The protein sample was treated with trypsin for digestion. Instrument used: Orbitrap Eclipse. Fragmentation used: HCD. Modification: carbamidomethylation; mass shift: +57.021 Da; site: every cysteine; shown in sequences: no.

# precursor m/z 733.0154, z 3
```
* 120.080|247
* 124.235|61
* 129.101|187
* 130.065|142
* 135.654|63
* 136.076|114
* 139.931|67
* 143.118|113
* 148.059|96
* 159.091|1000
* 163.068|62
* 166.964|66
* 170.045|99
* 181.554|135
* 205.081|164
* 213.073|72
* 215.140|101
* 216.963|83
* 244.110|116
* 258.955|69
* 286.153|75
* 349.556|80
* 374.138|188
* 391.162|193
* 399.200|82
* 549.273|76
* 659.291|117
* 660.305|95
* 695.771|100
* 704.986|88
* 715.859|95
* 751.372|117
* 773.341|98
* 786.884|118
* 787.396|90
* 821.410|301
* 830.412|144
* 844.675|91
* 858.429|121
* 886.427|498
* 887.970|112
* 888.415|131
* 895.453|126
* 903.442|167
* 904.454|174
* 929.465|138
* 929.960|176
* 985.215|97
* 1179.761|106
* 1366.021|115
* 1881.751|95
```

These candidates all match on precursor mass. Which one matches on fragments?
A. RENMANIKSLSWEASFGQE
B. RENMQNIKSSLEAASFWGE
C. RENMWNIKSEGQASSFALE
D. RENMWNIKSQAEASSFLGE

(B)

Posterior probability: 99%
Ions assigned: {"y1": 148.059, "y2": 205.081, "y3": 391.162, "b2": 286.153, "b5": 659.291, "b6": 773.341, "b7": 886.427, "b12++": 715.859, "b13++": 751.372, "b14++": 786.884, "b15++": 830.412, "b15-H2O++": 821.410, "a7": 858.429, "int WG": 244.110, "imm(F)": 120.080, "imm(W)": 159.091}